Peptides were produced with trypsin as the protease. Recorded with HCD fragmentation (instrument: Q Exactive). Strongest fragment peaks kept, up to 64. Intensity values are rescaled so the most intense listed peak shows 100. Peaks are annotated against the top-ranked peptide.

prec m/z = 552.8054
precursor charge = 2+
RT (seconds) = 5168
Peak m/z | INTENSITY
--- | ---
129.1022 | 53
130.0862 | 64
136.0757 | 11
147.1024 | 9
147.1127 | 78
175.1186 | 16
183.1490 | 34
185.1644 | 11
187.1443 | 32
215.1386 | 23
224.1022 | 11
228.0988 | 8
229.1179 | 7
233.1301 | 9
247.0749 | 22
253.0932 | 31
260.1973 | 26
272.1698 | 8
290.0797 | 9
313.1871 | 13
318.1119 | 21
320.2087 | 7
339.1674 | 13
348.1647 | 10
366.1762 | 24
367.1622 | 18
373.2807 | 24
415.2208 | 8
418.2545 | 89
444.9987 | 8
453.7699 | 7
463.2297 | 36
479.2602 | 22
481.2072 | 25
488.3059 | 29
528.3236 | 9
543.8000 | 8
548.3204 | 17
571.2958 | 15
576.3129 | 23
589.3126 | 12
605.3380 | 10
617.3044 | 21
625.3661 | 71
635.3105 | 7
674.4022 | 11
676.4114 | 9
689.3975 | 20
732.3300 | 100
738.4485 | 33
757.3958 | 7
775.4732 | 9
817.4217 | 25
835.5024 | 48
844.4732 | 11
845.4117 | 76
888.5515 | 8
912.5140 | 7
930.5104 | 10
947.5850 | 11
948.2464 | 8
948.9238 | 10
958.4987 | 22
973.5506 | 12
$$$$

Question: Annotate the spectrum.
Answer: 147.1127 (y1) | 260.1973 (y2) | 373.2807 (y3) | 488.3059 (y4) | 625.3661 (y5) | 313.1871 (y5 2+) | 738.4485 (y6) | 835.5024 (y7) | 418.2545 (y7 2+) | 453.7699 (y8 2+) | 367.1622 (b4) | 617.3044 (b6) | 732.3300 (b7) | 845.4117 (b8) | 958.4987 (b9) | 129.1022 (y1-H2O) | 130.0862 (y1-NH3) | 339.1674 (a4) | 589.3126 (a6) | 817.4217 (a8) | 543.8000 (prec-H2O 2+) | 229.1179 (internal-DL) | 253.0932 (internal-HD) | 366.1762 (internal-LHD) | 463.2297 (internal-PLHD) | 479.2602 (internal-LHDL) | 576.3129 (internal-PLHDL) | 689.3975 (internal-PLHDLL)

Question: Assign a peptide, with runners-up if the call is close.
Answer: [Gln->pyro-Glu]-QSAPLHDLLK
Confidence: confident

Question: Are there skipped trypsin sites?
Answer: No missed cleavages.